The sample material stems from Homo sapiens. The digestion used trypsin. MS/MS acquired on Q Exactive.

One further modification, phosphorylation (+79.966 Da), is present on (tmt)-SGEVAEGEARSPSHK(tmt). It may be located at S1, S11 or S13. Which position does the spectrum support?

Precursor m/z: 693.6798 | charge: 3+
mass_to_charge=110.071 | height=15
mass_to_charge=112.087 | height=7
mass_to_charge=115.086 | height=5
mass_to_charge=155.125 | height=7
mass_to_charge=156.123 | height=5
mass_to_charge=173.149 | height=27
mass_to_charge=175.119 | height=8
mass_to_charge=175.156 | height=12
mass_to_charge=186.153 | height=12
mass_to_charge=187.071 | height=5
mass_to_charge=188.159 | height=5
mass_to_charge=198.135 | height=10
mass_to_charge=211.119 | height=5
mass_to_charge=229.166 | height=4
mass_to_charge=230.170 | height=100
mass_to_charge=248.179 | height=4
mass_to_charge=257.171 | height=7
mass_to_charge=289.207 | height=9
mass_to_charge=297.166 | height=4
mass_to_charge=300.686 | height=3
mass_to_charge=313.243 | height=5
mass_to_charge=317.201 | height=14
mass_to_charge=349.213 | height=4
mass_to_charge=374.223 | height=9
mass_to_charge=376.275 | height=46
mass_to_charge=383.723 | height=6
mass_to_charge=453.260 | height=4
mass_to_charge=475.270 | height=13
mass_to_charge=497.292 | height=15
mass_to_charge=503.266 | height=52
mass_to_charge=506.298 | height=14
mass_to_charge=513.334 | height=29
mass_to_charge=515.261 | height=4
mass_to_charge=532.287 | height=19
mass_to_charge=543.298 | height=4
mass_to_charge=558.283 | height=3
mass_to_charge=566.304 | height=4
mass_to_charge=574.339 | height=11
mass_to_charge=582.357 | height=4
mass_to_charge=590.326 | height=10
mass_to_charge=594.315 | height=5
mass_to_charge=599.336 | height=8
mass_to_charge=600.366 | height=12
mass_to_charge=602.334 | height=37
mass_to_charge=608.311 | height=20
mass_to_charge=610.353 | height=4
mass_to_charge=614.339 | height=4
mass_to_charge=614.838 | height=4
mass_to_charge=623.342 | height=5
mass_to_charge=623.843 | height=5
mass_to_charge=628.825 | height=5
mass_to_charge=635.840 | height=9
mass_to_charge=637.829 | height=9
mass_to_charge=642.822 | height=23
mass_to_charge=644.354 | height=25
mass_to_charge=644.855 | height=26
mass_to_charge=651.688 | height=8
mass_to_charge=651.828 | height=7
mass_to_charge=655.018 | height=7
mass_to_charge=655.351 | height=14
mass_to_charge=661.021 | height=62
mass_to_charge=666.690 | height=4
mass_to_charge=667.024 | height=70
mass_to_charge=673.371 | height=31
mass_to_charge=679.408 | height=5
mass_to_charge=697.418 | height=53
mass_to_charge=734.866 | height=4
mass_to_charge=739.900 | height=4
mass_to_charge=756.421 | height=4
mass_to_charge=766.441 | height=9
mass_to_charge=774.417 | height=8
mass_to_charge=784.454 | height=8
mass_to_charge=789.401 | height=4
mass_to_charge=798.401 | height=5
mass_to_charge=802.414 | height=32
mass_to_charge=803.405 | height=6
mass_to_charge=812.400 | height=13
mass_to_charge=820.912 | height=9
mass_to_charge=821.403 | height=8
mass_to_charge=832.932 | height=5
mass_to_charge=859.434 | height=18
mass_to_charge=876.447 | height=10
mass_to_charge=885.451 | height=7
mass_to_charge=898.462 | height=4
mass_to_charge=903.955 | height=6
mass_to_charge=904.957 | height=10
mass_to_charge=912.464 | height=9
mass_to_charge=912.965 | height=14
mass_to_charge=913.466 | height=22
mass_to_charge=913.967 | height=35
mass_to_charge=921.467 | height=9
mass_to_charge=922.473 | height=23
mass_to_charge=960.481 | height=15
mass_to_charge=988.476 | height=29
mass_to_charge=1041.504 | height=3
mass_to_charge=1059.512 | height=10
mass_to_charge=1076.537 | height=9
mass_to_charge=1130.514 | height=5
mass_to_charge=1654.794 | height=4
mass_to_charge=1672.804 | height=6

Compatible with y4++ at 349.213, y3 at 600.366 and y4 at 697.418: S11. Not compatible: S13. With the modification on S11 there is a fit to b3 at 503.266, b4 at 602.334 and b6 at 802.414; with it on S1 there is not. S11 bears the modification, and the peptide is (tmt)-SGEVAEGEARS(ph)PSHK(tmt).

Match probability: 99%
Peaks accounted for: y1 at 376.28 | y2 at 513.33 | y2++ at 257.17 | y3 at 600.37 | y3++ at 300.69 | y4 at 697.42 | y4++ at 349.21 | b1 at 317.20 | b2 at 374.22 | b3 at 503.27 | b4 at 602.33 | b5 at 673.37 | b6 at 802.41 | b7 at 859.43 | b8 at 988.48 | b9 at 1059.51 | b10++ at 608.31 | y3-H2O at 582.36 | y4-H2O at 679.41 | y5-H3PO4 at 766.44 | y5-H3PO4++ at 383.72 | y7-H3PO4++ at 497.29 | y9-H3PO4++ at 590.33 | y12-H3PO4++ at 739.90 | y14-H3PO4++ at 832.93 | b9-H2O at 1041.50 | b11-H3PO4++ at 642.82 | b13-H3PO4++ at 734.87 | a1 at 289.21 | a3 at 475.27 | a4 at 574.34 | a6 at 774.42 | a8 at 960.48 | precursor-H3PO4+++ at 661.02 | int(GE) at 187.07 | imm(H) at 110.07 | imm(R-NH3) at 112.09 | cleaved tag at 230.17